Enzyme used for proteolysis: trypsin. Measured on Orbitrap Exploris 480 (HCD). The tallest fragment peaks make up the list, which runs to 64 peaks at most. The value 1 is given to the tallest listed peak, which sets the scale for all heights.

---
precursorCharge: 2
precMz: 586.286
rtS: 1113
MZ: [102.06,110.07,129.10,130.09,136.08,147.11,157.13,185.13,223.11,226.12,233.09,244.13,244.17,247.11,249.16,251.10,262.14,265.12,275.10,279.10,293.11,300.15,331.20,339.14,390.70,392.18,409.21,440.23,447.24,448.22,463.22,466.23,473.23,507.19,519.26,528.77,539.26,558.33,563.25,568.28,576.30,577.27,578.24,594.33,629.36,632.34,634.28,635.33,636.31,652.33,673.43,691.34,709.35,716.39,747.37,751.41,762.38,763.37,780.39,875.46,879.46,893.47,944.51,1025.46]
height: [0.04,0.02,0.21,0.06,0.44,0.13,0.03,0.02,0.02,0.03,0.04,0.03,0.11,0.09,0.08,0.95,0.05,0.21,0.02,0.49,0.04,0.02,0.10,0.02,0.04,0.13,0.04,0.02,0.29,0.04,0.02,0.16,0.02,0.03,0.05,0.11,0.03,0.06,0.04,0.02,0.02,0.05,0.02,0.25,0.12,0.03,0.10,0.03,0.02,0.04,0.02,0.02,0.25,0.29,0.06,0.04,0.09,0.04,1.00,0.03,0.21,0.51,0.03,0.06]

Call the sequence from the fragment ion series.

Precursor neutral mass is 1170.557 Da (m/z 586.286, charge state 2+).

Reading from the C-terminal end, the y series starts at water plus a proton (19.018):
y1 147.11: +128.09 = K
y2 262.14: +115.03 = D
y3 409.21: +147.07 = F
y4 466.23: +57.02 = G
y5 594.33: +128.10 = K
y6 709.35: +115.02 = D
y7 780.39: +71.04 = A
y8 893.47: +113.08 = L/I
Gap from the last y ion to MH+: 278.09 = a gap consistent with D + Y, or F + M, or M + M(+15.99)

Stepping through the b ions from the N-terminus, beginning from a proton (1.007):
b2 279.10: +278.09 = a gap consistent with D + Y, or F + M, or M + M(+15.99)
b3 392.18: +113.08 = L/I
b4 463.22: +71.04 = A
b ion 763.37: +300.15 = unidentified residues
b ion 1025.46: +262.09 = a gap consistent with D + F, or M + M
Step from the final b ion to the whole peptide (MH+ - H2O): 128.09 = K

Putting the steps together: (278.09 Da)LADKGFDK. This is not a full sequence. Read L as L or I.

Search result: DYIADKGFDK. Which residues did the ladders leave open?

DY weighs 278.090, for the gap of 278.09.
Its calculated mass is 1170.556 Da, and the precursor gives 1170.557.

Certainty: 99%
Fragment assignments: y7 = 780.39; a2 = 251.10; y8 = 893.47; b2 = 279.10; immonium Y = 136.08; y8(2+) = 447.24; y6 = 709.35; y5 = 594.33; y1-18 = 129.10; y4 = 466.23; b3 = 392.18; y1 = 147.11; y9(2+) = 528.77; y7-18 = 762.38; y1-17 = 130.09; b9 = 1025.46; y2 = 262.14; y4-18 = 448.22; b7 = 763.37; y7(2+) = 390.70; y3 = 409.21; y8-18 = 875.46; y2-18 = 244.13; IA-28 internal = 157.13; IA internal = 185.13; y6-18 = 691.34; b4 = 463.22; IAD internal = 300.15
Likely interfering peptide: EYYSANISPK (2+), giving y2 = 244.17; b2 = 293.11; y3 = 331.20; y5 = 558.33; y6 = 629.36; y7 = 716.39; y8 = 879.46